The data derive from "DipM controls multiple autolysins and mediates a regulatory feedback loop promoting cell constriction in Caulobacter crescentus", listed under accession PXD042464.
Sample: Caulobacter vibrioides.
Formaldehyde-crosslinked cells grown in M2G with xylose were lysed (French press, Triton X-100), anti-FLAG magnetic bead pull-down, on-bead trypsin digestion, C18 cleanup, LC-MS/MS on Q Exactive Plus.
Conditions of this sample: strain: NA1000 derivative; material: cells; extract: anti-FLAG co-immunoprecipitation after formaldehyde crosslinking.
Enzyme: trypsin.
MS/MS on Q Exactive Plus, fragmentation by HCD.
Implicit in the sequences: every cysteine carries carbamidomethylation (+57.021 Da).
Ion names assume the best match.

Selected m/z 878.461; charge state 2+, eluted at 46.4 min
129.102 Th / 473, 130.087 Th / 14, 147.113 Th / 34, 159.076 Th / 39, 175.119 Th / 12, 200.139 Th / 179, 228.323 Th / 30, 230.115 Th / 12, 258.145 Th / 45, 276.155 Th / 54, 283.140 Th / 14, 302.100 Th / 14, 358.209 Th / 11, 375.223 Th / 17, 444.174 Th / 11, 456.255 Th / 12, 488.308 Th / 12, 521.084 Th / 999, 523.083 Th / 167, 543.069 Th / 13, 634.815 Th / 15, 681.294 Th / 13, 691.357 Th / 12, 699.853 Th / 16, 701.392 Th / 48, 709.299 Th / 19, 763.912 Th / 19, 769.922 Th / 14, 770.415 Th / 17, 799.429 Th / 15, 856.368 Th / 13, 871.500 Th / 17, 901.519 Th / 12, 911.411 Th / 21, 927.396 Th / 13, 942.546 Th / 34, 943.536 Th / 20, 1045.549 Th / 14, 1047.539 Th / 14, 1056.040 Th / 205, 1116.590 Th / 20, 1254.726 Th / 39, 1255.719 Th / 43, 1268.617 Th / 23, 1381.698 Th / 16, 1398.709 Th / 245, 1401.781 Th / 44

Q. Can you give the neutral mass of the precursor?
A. 1754.907 Da, i.e. (m/z − 1.00728) × 2.

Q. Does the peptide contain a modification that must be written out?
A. Nope.

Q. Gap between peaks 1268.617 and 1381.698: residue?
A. Observed 113.081, residue mass 113.084, matched to leucine or isoleucine (L/I).

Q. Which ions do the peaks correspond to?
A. [(147.11, "y1 +K"), (276.16, "y2 +E"), (375.22, "y3 +V"), (488.31, "y4 +L"), (1045.55, "y9"), (1116.59, "y10 +A"), (1398.71, "y13 +PNA"), (699.85, "y13++"), (763.91, "y14++ +K"), (799.43, "y15++ +A"), (159.08, "b2 +SA"), (230.12, "b3 +A"), (358.21, "b4 +K"), (1268.62, "b13"), (634.82, "b13++"), (1381.70, "b14 +L"), (691.36, "b14++"), (129.10, "y1-H2O"), (130.09, "y1-NH3"), (258.15, "y2-H2O"), (770.42, "y7-NH3"), (283.14, "internal PNA")]

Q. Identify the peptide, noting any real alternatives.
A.
1. SAAKPNAAEELADLVEK [confident]

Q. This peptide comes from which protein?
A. UDP-N-acetylglucosamine--N-acetylmuramyl-(pentapeptide) pyrophosphoryl-undecaprenol N-acetylglucosamine transferase (murG, B8H091), residues 342 to 358.